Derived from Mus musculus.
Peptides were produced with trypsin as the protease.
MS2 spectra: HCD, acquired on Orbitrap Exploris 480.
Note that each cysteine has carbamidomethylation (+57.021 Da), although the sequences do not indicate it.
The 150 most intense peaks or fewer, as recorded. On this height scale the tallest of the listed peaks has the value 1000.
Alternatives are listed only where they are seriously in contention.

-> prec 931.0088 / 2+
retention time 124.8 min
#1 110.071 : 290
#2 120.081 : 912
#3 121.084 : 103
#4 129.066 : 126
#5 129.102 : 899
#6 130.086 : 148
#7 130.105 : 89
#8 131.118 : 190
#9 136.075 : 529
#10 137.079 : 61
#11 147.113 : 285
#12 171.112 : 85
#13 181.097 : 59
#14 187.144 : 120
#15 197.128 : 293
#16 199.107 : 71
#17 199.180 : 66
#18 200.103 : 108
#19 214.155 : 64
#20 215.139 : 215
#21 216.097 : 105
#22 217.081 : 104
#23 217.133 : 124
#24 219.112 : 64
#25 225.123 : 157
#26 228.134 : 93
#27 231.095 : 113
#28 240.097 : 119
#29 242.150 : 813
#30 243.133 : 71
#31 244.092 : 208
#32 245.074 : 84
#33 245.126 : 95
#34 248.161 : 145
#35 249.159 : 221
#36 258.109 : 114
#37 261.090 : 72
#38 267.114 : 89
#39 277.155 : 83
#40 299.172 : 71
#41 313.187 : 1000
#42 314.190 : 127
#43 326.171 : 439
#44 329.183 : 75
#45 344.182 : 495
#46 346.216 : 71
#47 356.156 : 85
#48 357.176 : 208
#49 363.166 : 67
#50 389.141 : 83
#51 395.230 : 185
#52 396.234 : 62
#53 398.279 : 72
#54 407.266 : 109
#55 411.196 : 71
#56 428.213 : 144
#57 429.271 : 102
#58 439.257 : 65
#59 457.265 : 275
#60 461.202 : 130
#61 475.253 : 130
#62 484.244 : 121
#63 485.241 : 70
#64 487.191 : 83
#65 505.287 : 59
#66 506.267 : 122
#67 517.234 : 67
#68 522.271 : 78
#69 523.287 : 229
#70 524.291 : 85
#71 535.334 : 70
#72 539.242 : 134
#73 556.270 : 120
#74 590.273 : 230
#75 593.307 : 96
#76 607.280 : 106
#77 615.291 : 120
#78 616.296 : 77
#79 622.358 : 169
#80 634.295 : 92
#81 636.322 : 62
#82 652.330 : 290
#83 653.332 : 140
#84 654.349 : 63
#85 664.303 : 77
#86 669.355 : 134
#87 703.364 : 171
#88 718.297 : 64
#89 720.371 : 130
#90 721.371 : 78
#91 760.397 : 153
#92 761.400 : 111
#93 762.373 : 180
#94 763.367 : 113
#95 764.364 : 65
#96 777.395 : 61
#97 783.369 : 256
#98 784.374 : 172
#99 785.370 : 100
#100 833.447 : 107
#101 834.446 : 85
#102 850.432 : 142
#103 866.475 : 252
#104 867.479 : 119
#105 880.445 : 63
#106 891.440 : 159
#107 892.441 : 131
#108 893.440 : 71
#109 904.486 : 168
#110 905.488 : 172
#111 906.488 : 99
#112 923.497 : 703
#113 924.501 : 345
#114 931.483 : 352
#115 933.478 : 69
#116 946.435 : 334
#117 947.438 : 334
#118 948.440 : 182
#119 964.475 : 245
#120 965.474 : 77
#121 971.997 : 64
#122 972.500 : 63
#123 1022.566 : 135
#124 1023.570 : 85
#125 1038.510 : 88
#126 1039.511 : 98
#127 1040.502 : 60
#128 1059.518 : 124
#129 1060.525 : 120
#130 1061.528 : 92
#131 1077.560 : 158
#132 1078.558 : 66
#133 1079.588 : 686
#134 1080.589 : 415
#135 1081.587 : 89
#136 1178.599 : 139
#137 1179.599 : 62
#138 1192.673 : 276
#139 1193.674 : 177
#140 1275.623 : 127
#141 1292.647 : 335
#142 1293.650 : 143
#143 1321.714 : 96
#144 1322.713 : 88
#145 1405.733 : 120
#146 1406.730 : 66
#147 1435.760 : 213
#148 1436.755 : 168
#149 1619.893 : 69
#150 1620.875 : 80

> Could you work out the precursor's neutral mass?
That works out to 1860.003 Da: (m/z − 1.00728) × 2.

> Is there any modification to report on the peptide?
The answer is no.

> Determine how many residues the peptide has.
A total of 17 residues.

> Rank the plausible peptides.
IQAINEIGVGPFSQFIK, 99%

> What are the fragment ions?
313.187 → b(3)
120.081 → imm. F
129.102 → y(1)-H2O
242.150 → b(2)
923.497 → y(8)
1079.588 → y(10)
1080.589 → y(10) iso1
924.501 → y(8) iso1
652.330 → b(6)-NH3
147.113 → y(1)
1192.673 → y(11)
866.475 → y(7)
523.287 → b(5)-NH3
1435.760 → y(13)
357.176 → int(INE)
1193.674 → y(11) iso1
905.488 → y(8)-H2O
622.358 → y(5)
1436.755 → y(13) iso1
225.123 → b(2)-NH3
130.086 → y(1)-NH3
428.213 → int(AINE)
653.332 → b(6)-NH3 iso1
1022.566 → y(9)
669.355 → b(6)
720.371 → int(PFSQFI)
314.190 → b(3) iso1
867.479 → y(7) iso1
407.266 → y(3)
121.084 → imm. F iso1
906.488 → y(8)-H2O iso1
1321.714 → y(12)
1081.587 → y(10) iso2
130.105 → y(1)-H2O iso1
1322.713 → y(12) iso1
1023.570 → y(9) iso1
524.291 → b(5)-NH3 iso1
721.371 → int(PFSQFI) iso1
299.172 → int(AIN)
363.166 → int(FSQ)
214.155 → a(2)
Likely interfering peptide: YLKPSGNMFPTIGDVHLAPFTDEQLYMEQFTK [z=4] - y(2) 248.161, b(2) 277.155, y(3) 395.230, b(7) 760.397, y(6) 783.369, b(8) 891.440, y(7) 946.435, b(9) 1038.510, y(8) 1059.518